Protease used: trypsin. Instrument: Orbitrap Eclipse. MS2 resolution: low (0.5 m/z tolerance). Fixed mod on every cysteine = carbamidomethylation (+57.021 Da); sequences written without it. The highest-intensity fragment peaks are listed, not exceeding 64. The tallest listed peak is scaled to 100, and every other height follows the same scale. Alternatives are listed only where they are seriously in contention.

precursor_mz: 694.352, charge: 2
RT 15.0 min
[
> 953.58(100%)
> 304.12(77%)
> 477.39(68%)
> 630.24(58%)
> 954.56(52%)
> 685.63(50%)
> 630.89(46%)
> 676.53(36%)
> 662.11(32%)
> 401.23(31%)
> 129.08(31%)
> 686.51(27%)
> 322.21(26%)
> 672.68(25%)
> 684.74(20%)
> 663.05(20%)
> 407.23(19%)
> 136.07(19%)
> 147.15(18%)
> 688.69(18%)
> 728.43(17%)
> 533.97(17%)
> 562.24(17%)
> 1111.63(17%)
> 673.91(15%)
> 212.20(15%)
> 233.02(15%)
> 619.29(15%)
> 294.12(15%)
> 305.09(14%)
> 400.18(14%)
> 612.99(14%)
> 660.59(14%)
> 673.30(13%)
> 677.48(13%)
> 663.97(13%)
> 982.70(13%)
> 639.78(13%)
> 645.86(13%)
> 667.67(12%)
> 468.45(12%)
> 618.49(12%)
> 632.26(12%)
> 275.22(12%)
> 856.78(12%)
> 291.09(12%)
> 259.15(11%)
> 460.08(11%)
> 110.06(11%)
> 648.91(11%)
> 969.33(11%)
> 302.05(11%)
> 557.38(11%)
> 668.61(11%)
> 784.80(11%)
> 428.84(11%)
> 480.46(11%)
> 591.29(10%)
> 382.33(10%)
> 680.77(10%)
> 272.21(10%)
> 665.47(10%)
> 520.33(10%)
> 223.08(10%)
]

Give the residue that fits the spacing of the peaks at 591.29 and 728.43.
The gap comes to 137.14. The residue that fits is histidine (H), residue mass 137.06.

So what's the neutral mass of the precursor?
1386.689 Da, the result of (m/z minus 1.00728) times 2.

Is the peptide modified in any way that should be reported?
None.

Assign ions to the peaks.
110.06: Imm-H, 129.08: y1-H2O, 147.15: y1, 223.08: a2, 233.02: b2-H2O, 291.09: y3, 294.12: a3, 304.12: b3-H2O, 322.21: b3, 407.23: a4, 428.84: y8^2+, 477.39: y9^2+, 520.33: y5, 533.97: y10^2+, 591.29: y6, 685.63: parent-H2O^2+, 728.43: y7, 953.58: y9, 954.56: y9 13C

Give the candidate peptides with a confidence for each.
YSALPQHAQTSGK
Assignment confidence: very high, 99%
Runners-up: none found